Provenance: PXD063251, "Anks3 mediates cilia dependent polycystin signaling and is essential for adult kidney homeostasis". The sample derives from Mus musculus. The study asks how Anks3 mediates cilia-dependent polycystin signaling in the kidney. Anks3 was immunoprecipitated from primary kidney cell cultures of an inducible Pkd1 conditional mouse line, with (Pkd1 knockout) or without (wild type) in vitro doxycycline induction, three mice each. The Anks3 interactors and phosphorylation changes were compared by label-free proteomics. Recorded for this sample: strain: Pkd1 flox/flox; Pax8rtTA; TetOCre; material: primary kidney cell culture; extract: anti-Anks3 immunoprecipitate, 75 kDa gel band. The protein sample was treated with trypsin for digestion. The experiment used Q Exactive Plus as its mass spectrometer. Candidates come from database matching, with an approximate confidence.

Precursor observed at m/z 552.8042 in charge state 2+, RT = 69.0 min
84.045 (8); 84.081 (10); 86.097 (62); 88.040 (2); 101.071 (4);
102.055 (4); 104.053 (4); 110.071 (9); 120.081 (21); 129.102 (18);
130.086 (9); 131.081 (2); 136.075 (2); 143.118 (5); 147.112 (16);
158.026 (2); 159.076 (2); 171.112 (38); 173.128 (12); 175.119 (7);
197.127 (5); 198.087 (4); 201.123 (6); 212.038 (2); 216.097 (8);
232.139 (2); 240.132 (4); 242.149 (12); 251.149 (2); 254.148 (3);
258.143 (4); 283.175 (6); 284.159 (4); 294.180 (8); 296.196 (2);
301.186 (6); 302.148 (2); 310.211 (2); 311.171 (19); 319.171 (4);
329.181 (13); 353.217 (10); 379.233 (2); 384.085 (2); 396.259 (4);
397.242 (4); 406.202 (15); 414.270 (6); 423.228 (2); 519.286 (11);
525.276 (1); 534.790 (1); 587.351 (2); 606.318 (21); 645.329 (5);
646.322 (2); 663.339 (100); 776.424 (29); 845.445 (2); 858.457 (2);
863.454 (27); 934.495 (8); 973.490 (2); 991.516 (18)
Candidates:
- LGASLGSLSSGR (confidence 99%)
Modifications: none | Precursor mass error: +0.3 ppm | Source protein: Peroxisomal acyl-coenzyme A oxidase 3 (Acox3, Q9EPL9) | Protein positions: 297-308 | Species: Mus musculus
Interpreted peaks:
84.045 (8) <?>; 84.081 (10) <?>; 86.097 (62) <imm L/I>; 88.040 (2) <?>; 101.071 (4) <?>;
102.055 (4) <?>; 104.053 (4) <?>; 110.071 (9) <?>; 120.081 (21) <?>; 129.102 (18) <?>;
130.086 (9) <?>; 131.081 (2) <AS-CO internal>; 136.075 (2) <?>; 143.118 (5) <a2>; 147.112 (16) <?>;
158.026 (2) <?>; 159.076 (2) <AS internal>; 171.112 (38) <b2>; 173.128 (12) <SL-CO internal>; 175.119 (7) <y1>;
197.127 (5) <?>; 198.087 (4) <GAS-H2O internal>; 201.123 (6) <SL internal>; 212.038 (2) <?>; 216.097 (8) <GAS internal>;
232.139 (2) <y2>; 240.132 (4) <SLG-H2O internal>; 242.149 (12) <b3>; 251.149 (2) <?>; 254.148 (3) <?>;
258.143 (4) <SLG internal>; 283.175 (6) <?>; 284.159 (4) <?>; 294.180 (8) <?>; 296.196 (2) <?>;
301.186 (6) <a4>; 302.148 (2) <y3-NH3>; 310.211 (2) <?>; 311.171 (19) <b4-H2O>; 319.171 (4) <y3>;
329.181 (13) <b4>; 353.217 (10) <?>; 379.233 (2) <?>; 384.085 (2) <?>; 396.259 (4) <?>;
397.242 (4) <?>; 406.202 (15) <y4>; 414.270 (6) <?>; 423.228 (2) <y9-H2O^2>; 519.286 (11) <y5>;
525.276 (1) <?>; 534.790 (1) <?>; 587.351 (2) <?>; 606.318 (21) <y6>; 645.329 (5) <y7-H2O>;
646.322 (2) <?>; 663.339 (100) <y7>; 776.424 (29) <y8>; 845.445 (2) <y9-H2O>; 858.457 (2) <?>;
863.454 (27) <y9>; 934.495 (8) <y10>; 973.490 (2) <?>; 991.516 (18) <y11>